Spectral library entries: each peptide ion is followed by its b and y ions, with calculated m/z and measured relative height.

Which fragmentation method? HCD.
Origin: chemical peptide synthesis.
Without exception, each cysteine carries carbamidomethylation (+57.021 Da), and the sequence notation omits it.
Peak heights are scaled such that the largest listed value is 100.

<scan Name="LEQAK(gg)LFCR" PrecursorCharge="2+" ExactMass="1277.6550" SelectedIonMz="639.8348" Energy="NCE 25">
<masses>175.119 243.134 335.150 371.193 419.224 442.230 454.742 482.218 518.771 583.293 595.302 684.367 797.452 837.440 908.477 944.520 1036.536 1104.551 1165.578</masses>
<heights>20 46 37 41 4 23 7 73 82 50 95 33 25 73 100 17 83 10 8</heights>
<ann>"y1" "b2" "y2" "b3" "y5²⁺" "b4" "y6²⁺" "y3" "y7²⁺" "y8²⁺" "y4" "b5" "b6" "y5" "y6" "b7" "y7" "b8" "y8"</ann>
</scan>

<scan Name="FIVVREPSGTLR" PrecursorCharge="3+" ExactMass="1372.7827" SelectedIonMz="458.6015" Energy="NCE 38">
<masses>175.119 261.160 288.203 315.682 446.272 458.254 507.788 533.304 557.322 613.864 630.357 759.400</masses>
<heights>23 7 2 1 3 6 21 5 100 19 31 12</heights>
<ann>"y1" "b2" "y2" "y6²⁺" "y4" "y8²⁺" "y9²⁺" "y5" "y10²⁺" "y11²⁺" "y6" "y7"</ann>
</scan>

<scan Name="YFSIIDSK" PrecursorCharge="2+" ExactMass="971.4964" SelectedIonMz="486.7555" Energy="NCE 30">
<masses>147.113 234.145 311.139 349.172 398.171 462.256 575.340 662.372 809.440</masses>
<heights>4 34 16 21 5 21 12 100 29</heights>
<ann>"y1" "y2" "b2" "y3" "b3" "y4" "y5" "y6" "y7"</ann>
</scan>

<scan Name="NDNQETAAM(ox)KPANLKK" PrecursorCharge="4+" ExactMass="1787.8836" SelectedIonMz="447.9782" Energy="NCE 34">
<masses>147.113 230.077 275.208 315.857 335.716 339.536 344.120 363.215 388.292 399.763 472.179 473.281 502.335 508.800 544.318 573.372 594.842 601.221 659.363 670.425 798.520 945.555</masses>
<heights>46 31 17 2 15 6 16 4 6 11 27 23 7 53 33 8 19 13 7 100 21 3</heights>
<ann>"y1" "b2" "y2" "y8³⁺" "y6²⁺" "y9³⁺" "b3" "y10³⁺" "y3" "y7²⁺" "b4" "y8²⁺" "y4" "y9²⁺" "y10²⁺" "y5" "y11²⁺" "b5" "y12²⁺" "y6" "y7" "y8"</ann>
</scan>

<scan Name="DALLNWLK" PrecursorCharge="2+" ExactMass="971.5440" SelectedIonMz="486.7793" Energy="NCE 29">
<masses>147.113 187.071 260.197 300.155 393.747 446.276 560.319 673.403 786.487</masses>
<heights>23 57 17 22 5 16 49 100 62</heights>
<ann>"y1" "b2" "y2" "b3" "y6²⁺" "y3" "y4" "y5" "y6"</ann>
</scan>

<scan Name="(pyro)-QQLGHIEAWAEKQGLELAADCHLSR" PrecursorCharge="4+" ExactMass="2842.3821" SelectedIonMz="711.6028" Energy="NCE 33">
<masses>175.119 240.098 256.651 262.151 336.666 353.182 375.235 394.179 395.198 410.203 429.698 465.217 512.294 521.759 523.756 533.275 547.262 576.290 586.280 599.969 642.822 660.346 661.995 662.674 671.333 672.325 685.674 686.353 728.688 735.362 751.873 766.383 780.384 787.352 789.389 799.409 812.069 831.076 836.926 858.389 860.426 861.420 863.931 899.449 901.447 929.426 957.989 992.489 993.508 1028.007 1029.026 1042.510 1046.505 1086.540 1117.542 1171.552 1246.585 1341.658 1374.680</masses>
<heights>20 21 24 47 76 12 53 24 4 8 43 52 52 25 7 17 76 7 20 7 8 37 5 4 35 70 6 4 4 18 20 9 20 82 55 27 5 5 10 100 94 39 15 15 39 85 9 7 9 5 4 25 43 10 40 14 44 8 7</heights>
<ann>"y1" "b2" "y4²⁺" "y2" "y5²⁺" "b3" "y3" "y6²⁺" "b7²⁺" "b4" "y7²⁺" "y8²⁺" "y4" "y9²⁺" "b9²⁺" "y14³⁺" "b5" "y15³⁺" "y10²⁺" "y16³⁺" "y11²⁺" "b6" "y17³⁺" "b18³⁺" "y12²⁺" "y5" "y18³⁺" "b19³⁺" "y19³⁺" "y13²⁺" "b13²⁺" "y20³⁺" "b14²⁺" "y6" "b7" "y14²⁺" "y21³⁺" "y22³⁺" "b15²⁺" "y7" "b8" "b23³⁺" "y15²⁺" "y16²⁺" "b16²⁺" "y8" "b17²⁺" "y17²⁺" "b18²⁺" "y18²⁺" "b19²⁺" "y9" "b9" "b20²⁺" "b10" "y10" "b11" "y12" "b12"</ann>
</scan>

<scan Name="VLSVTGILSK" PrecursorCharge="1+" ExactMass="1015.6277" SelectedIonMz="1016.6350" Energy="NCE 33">
<masses>147.113 213.160 234.145 300.192 347.229 399.260 460.313 500.308 517.334 557.329 618.382 670.413 717.451 783.497 804.483 870.529 917.567</masses>
<heights>15 34 46 51 75 8 29 13 74 61 100 33 22 10 43 4 11</heights>
<ann>"y1" "b2" "y2" "b3" "y3" "b4" "y4" "b5" "y5" "b6" "y6" "b7" "y7" "b8" "y8" "b9" "y9"</ann>
</scan>

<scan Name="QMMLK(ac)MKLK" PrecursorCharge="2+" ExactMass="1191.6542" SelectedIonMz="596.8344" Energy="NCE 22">
<masses>147.113 260.106 260.197 391.147 467.285 523.782 532.805 689.438 802.522 933.562 1046.556</masses>
<heights>34 47 12 18 54 10 37 60 50 100 14</heights>
<ann>"y1" "b2" "y2" "b3" "y7²⁺" "b8²⁺" "y8²⁺" "y5" "y6" "y7" "b8"</ann>
</scan>

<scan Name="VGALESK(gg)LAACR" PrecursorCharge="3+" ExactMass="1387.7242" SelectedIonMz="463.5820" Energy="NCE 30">
<masses>157.097 175.119 228.134 335.150 341.218 406.187 416.727 460.243 470.261 477.224 524.764 581.306 590.308 616.824 645.335 799.431 832.446 919.478 1048.520</masses>
<heights>28 10 18 16 5 53 6 11 3 100 5 7 73 11 17 5 11 33 17</heights>
<ann>"b2" "y1" "b3" "y2" "b4" "y3" "y6²⁺" "y7²⁺" "b5" "y4" "y8²⁺" "y9²⁺" "y5" "y10²⁺" "y11²⁺" "b7" "y6" "y7" "y8"</ann>
</scan>

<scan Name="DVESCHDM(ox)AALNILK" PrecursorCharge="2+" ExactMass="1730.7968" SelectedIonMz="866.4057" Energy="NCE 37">
<masses>147.113 215.103 260.197 344.145 373.281 487.324 495.668 531.187 566.705 600.408 728.267 843.294 990.329 1061.366 1132.403 1245.487 1359.530</masses>
<heights>100 75 95 31 18 14 18 17 12 15 23 58 28 42 51 22 26</heights>
<ann>"y1" "b2" "y2" "b3" "y3" "y4" "b8²⁺" "b9²⁺" "b10²⁺" "y5" "b6" "b7" "b8" "b9" "b10" "b11" "b12"</ann>
</scan>

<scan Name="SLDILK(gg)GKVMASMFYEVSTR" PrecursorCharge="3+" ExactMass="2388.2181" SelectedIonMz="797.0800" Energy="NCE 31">
<masses>175.119 201.123 276.167 316.150 363.199 429.234 462.267 542.318 591.310 754.373 784.456 803.392 901.441 924.461 981.003 1032.482 1037.545 1068.641 1095.058 1119.514 1190.551 1321.592 1420.660</masses>
<heights>10 57 7 84 17 24 41 14 53 88 10 27 100 56 65 34 30 11 63 50 38 22 14</heights>
<ann>"y1" "b2" "y2" "b3" "y3" "b4" "y4" "b5" "y5" "y6" "b6" "y14²⁺" "y7" "y15²⁺" "y16²⁺" "y8" "y17²⁺" "b9" "y18²⁺" "y9" "y10" "y11" "y12"</ann>
</scan>

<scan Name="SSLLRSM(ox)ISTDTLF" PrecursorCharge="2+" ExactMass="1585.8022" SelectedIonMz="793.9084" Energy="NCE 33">
<masses>166.086 175.071 279.170 288.155 380.218 396.208 401.239 452.750 496.266 546.790 557.341 604.303 644.373 654.827 711.369 791.408 904.492 991.524 1092.572 1186.577 1207.599 1299.661 1308.646 1421.730</masses>
<heights>29 12 49 16 2 13 5 15 20 7 27 19 8 49 2 44 100 51 25 4 50 2 52 6</heights>
<ann>"y1" "b2" "y2" "b3" "y3" "b7²⁺" "b4" "b8²⁺" "b9²⁺" "b10²⁺" "b5" "b11²⁺" "b6" "b12²⁺" "b13²⁺" "b7" "b8" "b9" "b10" "y10" "b11" "y11" "b12" "b13"</ann>
</scan>

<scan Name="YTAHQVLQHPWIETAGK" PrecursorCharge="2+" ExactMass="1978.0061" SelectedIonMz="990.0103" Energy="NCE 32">
<masses>147.113 204.134 265.118 275.171 376.219 473.214 505.262 539.775 588.301 601.273 618.346 681.341 700.341 737.883 753.907 802.404 804.425 813.425 822.436 852.928 857.955 888.447 901.478 908.479 916.958 941.484 1038.537 1078.543 1166.595 1175.596 1279.679 1361.675 1378.748 1474.759 1506.806 1603.802 1643.865</masses>
<heights>8 25 3 23 42 35 38 10 3 60 23 17 48 13 4 14 14 30 21 7 7 7 100 4 4 37 25 40 9 3 30 10 26 7 13 7 2</heights>
<ann>"y1" "y2" "b2" "y3" "y4" "b4" "y5" "b9²⁺" "b10²⁺" "b5" "y6" "b11²⁺" "b6" "b12²⁺" "y13²⁺" "b13²⁺" "y7" "b7" "y14²⁺" "b14²⁺" "y15²⁺" "b15²⁺" "y8" "y16²⁺" "b16²⁺" "b8" "y9" "b9" "y10" "b10" "y11" "b11" "y12" "b12" "y13" "b13" "y14"</ann>
</scan>

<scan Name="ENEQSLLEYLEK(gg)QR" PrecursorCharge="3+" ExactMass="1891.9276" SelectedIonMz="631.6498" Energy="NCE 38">
<masses>175.119 244.093 303.178 373.135 394.225 475.756 545.315 588.226 674.358 701.310 787.442 814.394 950.505 1079.548 1192.632 1305.716 1392.748</masses>
<heights>22 12 20 5 5 4 51 3 100 6 70 3 67 46 19 5 6</heights>
<ann>"y1" "b2" "y2" "b3" "y5²⁺" "y6²⁺" "y3" "b5" "y4" "b6" "y5" "b7" "y6" "y7" "y8" "y9" "y10"</ann>
</scan>